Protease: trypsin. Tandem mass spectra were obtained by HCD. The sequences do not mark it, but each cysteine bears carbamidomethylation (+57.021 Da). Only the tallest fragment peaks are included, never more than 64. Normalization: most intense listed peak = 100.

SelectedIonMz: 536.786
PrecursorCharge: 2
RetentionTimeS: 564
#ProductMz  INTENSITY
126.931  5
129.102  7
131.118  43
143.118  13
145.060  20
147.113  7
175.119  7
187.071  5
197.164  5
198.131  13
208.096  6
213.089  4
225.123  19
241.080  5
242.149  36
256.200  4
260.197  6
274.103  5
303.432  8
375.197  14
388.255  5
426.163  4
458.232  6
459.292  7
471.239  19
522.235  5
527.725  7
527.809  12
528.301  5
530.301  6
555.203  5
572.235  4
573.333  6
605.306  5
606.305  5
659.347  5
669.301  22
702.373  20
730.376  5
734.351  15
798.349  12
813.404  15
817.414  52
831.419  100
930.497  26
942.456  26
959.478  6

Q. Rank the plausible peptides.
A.
- LQEENAQLK [0.99]

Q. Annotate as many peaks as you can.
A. 147.113 = y1, 260.197 = y2, 388.255 = y3, 459.292 = y4, 573.333 = y5, 702.373 = y6, 831.419 = y7, 959.478 = y8, 242.149 = b2, 129.102 = y1-H2O, 813.404 = y7-H2O, 942.456 = y8-NH3, 471.239 = y8-H2O 2+, 225.123 = b2-NH3
Likely also present: SGEEFM[Oxidation]AER/2 at m/z 536.22, with 145.060 = b2, 175.119 = y1, 274.103 = b3, 375.197 = y3, 522.235 = y4, 669.301 = y5, 798.349 = y6